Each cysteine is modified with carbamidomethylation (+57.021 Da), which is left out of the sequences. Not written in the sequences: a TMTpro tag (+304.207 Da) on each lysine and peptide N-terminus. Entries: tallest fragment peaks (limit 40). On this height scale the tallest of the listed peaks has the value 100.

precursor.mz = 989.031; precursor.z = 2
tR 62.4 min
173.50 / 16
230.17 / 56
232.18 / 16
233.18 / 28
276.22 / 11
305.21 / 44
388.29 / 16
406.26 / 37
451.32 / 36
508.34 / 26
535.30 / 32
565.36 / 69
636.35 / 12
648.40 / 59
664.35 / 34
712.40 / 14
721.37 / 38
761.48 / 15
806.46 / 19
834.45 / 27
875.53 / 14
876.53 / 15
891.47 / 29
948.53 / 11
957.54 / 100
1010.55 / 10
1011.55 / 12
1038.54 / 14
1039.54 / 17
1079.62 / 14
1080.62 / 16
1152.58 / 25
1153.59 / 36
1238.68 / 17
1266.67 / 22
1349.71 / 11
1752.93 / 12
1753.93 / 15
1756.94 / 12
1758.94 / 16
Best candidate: TEEGLGFNIM(+15.99)GGK (prob. 99%)
Mods: oxidation on M10
Molecular formula: C74[13C]14H143N17[15N]4O27S
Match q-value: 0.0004
Source protein: Protein lin-7 homolog C (Lin7c, Q792I0)
Protein positions: 99-111
Species: Rattus norvegicus
Residues whose order the peaks leave open: none
Labelled peaks: y1 (451.32); y2 (508.34); y3 (565.36); y4 (712.40); b1 (406.26); b2 (535.30); b3 (664.35); b4 (721.37); b5 (834.45); b6 (891.47); b7 (1038.54); b8 (1152.58); y4-CH4SO (648.40); y5-CH4SO (761.48); y6-CH4SO (875.53); y8-CH4SO (1079.62); a3 (636.35); a5 (806.46); a7 (1010.55); intact tag (305.21); a7+i (1011.55); b7+i (1039.54); y8-CH4SO+i (1080.62)

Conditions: This one is from Rattus norvegicus. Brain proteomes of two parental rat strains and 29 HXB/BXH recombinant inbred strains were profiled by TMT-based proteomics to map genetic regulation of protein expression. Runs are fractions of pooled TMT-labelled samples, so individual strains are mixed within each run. Sample conditions: material: whole brain. The protease here was trypsin. Tandem mass spectra were obtained on Orbitrap Fusion by means of HCD fragmentation.